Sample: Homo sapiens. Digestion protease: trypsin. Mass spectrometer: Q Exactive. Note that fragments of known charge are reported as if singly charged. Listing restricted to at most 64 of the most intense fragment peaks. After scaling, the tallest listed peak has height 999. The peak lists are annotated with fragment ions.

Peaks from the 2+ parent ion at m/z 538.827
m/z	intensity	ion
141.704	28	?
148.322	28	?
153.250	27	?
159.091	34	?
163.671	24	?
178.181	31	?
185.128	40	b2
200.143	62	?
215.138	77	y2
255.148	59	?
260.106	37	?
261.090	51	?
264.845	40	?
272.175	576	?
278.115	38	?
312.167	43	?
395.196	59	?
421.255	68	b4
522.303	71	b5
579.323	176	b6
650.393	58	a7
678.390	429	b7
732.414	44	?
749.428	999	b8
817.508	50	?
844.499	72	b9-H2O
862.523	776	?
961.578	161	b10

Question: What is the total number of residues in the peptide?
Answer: The peptide is 11 residues long.

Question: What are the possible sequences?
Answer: ALVHTGVALVP - very strong

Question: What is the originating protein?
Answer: Serine/threonine-protein kinase/endoribonuclease IRE2 (ERN2, Q76MJ5), residues 302 to 312.